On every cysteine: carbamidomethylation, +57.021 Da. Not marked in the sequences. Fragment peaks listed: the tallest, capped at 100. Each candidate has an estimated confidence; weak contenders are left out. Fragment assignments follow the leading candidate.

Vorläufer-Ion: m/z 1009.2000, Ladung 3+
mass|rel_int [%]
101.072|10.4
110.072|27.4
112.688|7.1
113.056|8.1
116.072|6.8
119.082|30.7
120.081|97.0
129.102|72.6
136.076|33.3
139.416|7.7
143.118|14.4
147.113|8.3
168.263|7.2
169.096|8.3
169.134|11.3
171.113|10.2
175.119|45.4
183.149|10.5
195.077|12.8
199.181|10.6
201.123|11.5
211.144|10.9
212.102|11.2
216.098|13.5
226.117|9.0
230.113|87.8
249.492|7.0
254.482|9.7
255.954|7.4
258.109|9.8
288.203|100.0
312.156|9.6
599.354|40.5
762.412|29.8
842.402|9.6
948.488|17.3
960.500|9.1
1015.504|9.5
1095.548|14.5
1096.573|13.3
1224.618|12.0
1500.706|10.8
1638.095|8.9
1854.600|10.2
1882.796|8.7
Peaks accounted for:
101.072  immonium Q
120.081  immonium F
136.076  immonium Y
175.119  y1
212.102  b2-H2O
230.113  b2
258.109  internal QE
288.203  y2
312.156  internal PVD
599.354  y5
762.412  y6
948.488  y7
1095.548  y8
1224.618  y9
1500.706  y11
Putative peptide: TQIAKEKLDQLKQEFEFWYPVDLR selected as M+1
Confidence: fairly confident, 90%
Modifications: none
Theoretical neutral mass: 3023.5757 Da
Bonds covered: 9 of 23
Protein match: Leucine--tRNA ligase, cytoplasmic (LARS1, Q9P2J5)
Organism: Homo sapiens
Order taken from the database: T1-Q2, I3-Q13, E14-F15, P20-D22

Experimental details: The sample was obtained from Homo sapiens. The sample: material: primary fibroblasts; treatment: interleukin 1-beta; extract: cytoplasmic fraction; method: Q Exactive, data-dependent, label-free. The proteins underwent trypsin digestion. Note that fragmentation was by HCD.